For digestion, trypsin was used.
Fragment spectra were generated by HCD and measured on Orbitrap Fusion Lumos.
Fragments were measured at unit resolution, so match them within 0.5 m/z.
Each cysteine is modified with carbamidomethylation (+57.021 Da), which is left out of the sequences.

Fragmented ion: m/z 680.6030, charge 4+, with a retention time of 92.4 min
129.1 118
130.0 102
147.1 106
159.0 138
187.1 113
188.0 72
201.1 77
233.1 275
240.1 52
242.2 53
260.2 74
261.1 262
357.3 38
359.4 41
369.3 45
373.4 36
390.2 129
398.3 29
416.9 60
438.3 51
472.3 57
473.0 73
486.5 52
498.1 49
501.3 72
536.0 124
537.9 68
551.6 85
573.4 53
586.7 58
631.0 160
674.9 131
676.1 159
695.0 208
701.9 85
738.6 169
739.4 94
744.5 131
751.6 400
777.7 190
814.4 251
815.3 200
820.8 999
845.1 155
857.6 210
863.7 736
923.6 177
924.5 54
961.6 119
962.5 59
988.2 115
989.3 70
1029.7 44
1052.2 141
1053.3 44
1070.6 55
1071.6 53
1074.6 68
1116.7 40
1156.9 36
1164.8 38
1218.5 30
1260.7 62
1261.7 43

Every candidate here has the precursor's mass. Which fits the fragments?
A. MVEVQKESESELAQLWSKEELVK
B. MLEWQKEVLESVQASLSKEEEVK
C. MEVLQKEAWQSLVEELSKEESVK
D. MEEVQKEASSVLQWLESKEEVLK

MEEVQKEASSVLQWLESKEEVLK, option D. Ion types: b and y; matched: 11 for A, 7 for B, 9 for C and 26 for D.

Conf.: near certain, 99%
Annotation: y1-18 129.1, y1 147.1, imm W 159.0, a2 233.1, y2-18 242.2, y2 260.2, b2 261.1, y3 359.4, b3 390.2, y7^2+ 416.9, y9^2+ 537.9, y10^2+ 631.0, y11^2+ 695.0, b18^3+ or y18^3+ 701.9, y19^3+ 744.5, y12^2+ 751.6, y20^3+ 777.7, y7-18 or b14-18^2+ 814.4, y21^3+ or b21^3+ 820.8, y22^3+ 863.7, y16^2+ 923.6, y8 961.6, y8 13C 962.5, b17^2+ or y17^2+ 988.2, b18^2+ or y18^2+ 1052.2, y9 1074.6, b11 1218.5, y10 1260.7, y10 13C 1261.7